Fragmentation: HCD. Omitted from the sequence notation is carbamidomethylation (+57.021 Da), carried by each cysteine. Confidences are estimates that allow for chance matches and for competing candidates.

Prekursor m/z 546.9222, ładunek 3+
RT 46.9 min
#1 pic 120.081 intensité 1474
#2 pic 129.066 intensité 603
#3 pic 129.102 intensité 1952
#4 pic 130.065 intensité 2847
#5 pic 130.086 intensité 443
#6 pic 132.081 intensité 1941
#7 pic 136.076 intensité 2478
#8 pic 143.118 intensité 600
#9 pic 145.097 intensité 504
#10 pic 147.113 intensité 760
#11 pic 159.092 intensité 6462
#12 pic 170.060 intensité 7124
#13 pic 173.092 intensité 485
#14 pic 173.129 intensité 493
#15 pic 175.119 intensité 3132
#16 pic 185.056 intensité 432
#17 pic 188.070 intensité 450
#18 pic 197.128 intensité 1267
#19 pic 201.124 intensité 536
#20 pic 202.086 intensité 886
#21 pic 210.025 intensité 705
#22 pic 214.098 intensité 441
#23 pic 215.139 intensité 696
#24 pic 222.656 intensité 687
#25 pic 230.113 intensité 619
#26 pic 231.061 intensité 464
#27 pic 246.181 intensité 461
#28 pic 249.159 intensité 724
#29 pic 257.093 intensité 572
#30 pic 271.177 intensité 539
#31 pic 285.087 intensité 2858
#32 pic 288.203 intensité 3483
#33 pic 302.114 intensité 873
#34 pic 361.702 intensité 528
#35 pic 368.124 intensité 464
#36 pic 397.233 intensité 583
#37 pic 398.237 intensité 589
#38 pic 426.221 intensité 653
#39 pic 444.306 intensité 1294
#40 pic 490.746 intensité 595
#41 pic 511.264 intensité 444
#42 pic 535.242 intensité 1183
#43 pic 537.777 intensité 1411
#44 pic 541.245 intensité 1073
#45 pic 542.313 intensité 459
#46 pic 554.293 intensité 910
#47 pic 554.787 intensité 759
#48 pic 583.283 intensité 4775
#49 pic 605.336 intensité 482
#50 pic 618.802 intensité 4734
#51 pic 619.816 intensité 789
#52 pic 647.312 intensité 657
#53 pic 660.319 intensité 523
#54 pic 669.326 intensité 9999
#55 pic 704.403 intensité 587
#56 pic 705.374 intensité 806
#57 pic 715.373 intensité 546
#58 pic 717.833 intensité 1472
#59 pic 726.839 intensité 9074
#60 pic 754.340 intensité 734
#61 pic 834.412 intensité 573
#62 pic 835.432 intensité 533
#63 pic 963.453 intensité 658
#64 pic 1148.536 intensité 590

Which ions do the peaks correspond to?
y1 at 175.12 | y2 at 288.20 | y3 at 444.31 | y3²⁺ at 222.66 | y5²⁺ at 361.70 | y6²⁺ at 426.22 | y7²⁺ at 490.75 | y9²⁺ at 583.28 | y10²⁺ at 618.80 | y11²⁺ at 669.33 | y12²⁺ at 726.84 | b2 at 302.11 | y2-NH3 at 271.18 | y5-NH3 at 705.37 | y6-NH3 at 834.41 | y7-NH3 at 963.45 | y9-NH3 at 1148.54 | y11-H2O²⁺ at 660.32 | y12-H2O²⁺ at 717.83 | p-NH3³⁺ at 541.25 | AG internal at 129.07 | TA-CO internal at 145.10 | TA internal at 173.09 | TAG internal at 230.11 | Imm-Y at 136.08 | Imm-W at 159.09

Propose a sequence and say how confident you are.
1) WDTAGQEEYDRLR (0.99)